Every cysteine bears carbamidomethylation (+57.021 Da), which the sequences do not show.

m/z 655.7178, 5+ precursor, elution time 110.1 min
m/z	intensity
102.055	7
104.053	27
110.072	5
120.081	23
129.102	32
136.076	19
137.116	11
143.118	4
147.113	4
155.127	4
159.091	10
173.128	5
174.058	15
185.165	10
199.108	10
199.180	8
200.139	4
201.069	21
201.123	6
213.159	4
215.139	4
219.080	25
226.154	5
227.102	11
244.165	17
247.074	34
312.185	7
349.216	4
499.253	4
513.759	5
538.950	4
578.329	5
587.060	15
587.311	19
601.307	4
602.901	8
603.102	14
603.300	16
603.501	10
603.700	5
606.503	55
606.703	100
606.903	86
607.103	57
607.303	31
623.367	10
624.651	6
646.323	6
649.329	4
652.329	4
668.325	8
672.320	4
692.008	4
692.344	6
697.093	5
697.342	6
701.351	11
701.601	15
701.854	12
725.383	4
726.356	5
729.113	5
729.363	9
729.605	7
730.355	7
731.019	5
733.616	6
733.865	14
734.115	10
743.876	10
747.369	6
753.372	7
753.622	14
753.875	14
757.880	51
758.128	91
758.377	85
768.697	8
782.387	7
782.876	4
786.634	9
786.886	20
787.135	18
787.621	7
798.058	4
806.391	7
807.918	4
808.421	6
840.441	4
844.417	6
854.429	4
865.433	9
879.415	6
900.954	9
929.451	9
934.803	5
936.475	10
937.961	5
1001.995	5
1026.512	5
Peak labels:
147.11: y1
244.17: y2
623.37: y5
312.19: y5 2+
578.33: y9 2+
743.88: y12 2+
807.92: y13 2+
538.95: y13 3+
865.43: y14 2+
900.95: y15 2+
936.48: y16 2+
624.65: y16 3+
1002.00: y17 2+
668.33: y17 3+
692.01: y18 3+
730.36: y19 3+
768.70: y20 3+
806.39: y21 3+
934.80: y25 3+
606.50: y27 5+
247.07: b2
129.10: y1-H2O
226.15: y2-H2O
219.08: a2
102.06: E immonium
104.05: M immonium
110.07: H immonium
120.08: F immonium
159.09: W immonium
606.70: y27 5+ 13C
606.90: y27 5+ 13C2
607.10: y27 5+ 13C3
692.34: y18 3+ 13C
808.42: y13 2+ 13C
Matches: {"MDPEGSKLLDDAMAADKSDEWFAKHNKPK": "99%"}
Elemental formula: C142H220N38O47S2
Taxon: Homo sapiens
Observed mass: 3273.553 Da

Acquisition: The sample originates from Homo sapiens. Sample conditions: material: prostate tissue, FFPE radical prostatectomy; extract: whole cell protein extract, FASP digest; method: super-SILAC spike-in, SAX fractionation, Q Exactive. For digestion, trypsin was used. Method used for fragmentation: HCD.